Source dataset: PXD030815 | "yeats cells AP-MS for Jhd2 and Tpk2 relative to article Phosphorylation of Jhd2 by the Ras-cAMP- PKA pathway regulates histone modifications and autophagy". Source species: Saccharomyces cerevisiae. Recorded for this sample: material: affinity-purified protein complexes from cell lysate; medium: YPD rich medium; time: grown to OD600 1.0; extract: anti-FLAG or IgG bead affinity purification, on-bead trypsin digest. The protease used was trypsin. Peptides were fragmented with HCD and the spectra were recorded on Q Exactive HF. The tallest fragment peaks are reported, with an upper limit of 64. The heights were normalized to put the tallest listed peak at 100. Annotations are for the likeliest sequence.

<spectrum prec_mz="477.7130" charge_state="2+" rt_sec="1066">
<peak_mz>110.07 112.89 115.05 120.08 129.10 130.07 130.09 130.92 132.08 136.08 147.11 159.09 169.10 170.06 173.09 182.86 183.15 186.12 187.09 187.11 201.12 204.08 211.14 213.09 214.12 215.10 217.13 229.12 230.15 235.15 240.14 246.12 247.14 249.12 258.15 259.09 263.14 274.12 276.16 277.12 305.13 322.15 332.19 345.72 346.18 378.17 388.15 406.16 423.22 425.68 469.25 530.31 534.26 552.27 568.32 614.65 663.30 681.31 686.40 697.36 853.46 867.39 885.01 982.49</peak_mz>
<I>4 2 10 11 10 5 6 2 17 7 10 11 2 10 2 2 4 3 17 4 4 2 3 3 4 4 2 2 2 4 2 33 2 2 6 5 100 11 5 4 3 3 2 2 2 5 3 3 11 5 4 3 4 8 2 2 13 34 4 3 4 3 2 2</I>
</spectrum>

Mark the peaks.
147.11 -> y(1) +K, 276.16 -> y(2) +E, 423.22 -> y(3) +F, 552.27 -> y(4) +E, 681.31 -> y(5) +E, 867.39 -> y(6) +W, 274.12 -> b(2) +SW, 129.10 -> y(1)-H2O, 130.09 -> y(1)-NH3, 258.15 -> y(2)-H2O, 534.26 -> y(4)-H2O, 663.30 -> y(5)-H2O, 425.68 -> y(6)-NH3²⁺, 246.12 -> a(2), 388.15 -> int. EEF-H2O, 406.16 -> int. EEF, 120.08 -> imm F, 159.09 -> imm W

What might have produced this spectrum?
* SWEEFEK, high

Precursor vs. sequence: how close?
The mass error is -1.7 ppm, as the calculated m/z is 477.7138.

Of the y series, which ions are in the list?
y1, y2, y3, y4, y5 and y6.